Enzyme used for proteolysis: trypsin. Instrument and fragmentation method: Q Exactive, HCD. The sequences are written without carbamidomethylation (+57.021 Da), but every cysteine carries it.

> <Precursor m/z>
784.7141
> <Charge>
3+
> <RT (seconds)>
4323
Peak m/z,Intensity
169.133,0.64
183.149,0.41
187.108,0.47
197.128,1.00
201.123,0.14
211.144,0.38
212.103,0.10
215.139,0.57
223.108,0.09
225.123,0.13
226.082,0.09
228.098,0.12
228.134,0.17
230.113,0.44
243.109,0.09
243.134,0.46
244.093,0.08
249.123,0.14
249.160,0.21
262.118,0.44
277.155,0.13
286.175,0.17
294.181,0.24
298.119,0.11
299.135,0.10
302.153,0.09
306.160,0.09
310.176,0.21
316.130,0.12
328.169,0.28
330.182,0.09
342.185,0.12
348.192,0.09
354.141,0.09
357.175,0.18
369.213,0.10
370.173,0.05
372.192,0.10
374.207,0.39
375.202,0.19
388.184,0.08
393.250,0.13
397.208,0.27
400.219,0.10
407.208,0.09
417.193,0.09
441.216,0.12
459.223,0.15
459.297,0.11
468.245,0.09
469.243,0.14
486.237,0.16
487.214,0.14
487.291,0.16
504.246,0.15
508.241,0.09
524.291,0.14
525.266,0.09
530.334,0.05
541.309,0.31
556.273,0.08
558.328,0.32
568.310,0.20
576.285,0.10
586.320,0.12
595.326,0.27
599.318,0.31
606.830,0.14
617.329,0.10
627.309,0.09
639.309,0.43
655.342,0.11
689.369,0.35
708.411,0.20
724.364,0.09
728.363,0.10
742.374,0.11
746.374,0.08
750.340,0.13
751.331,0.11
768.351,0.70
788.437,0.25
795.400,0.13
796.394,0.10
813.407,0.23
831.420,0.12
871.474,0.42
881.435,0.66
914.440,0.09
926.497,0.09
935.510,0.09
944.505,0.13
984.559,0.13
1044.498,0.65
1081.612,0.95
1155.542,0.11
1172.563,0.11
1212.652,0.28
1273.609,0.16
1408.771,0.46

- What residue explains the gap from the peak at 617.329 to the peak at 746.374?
  The interval measures 129.045 and matches glutamate (E), residue mass 129.043.

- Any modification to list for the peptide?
  Modifications to report: none.

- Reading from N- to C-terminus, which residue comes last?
  Lysine (K).

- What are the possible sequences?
  ELFNLEWFTQYIENQSYK [99%]

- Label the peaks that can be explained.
  215.139: a2; 225.123: b2-H2O; 243.134: b2; 310.176: y2; 357.175: internal NLE; 372.192: b3-H2O; 375.202: internal LFN; 397.208: y3; 486.237: b4-H2O; 487.214: b4-NH3; 504.246: b4; 508.241: y4-NH3; 525.266: y4; 576.285: internal LEWF; 599.318: b5-H2O; 617.329: b5; 639.309: y5; 728.363: b6-H2O; 746.374: b6; 750.340: y6-H2O; 751.331: y6-NH3; 768.351: y6; 881.435: y7; 914.440: b7-H2O; 1044.498: y8; 1172.563: y9; 1273.609: y10
Apparently also in the isolation window: SVVTQASSAIPVMPLYIAMVFK, charge 3, m/z 784.76; its peaks: 187.108: b2; 286.175: b3; 294.181: y2; 393.250: y3; 524.291: y4; 586.320: b6; 595.326: y5; 708.411: y6; 831.420: b9; 871.474: y7; 944.505: b10; 984.559: y8; 1081.612: y9; 1212.652: y10; 1408.771: y12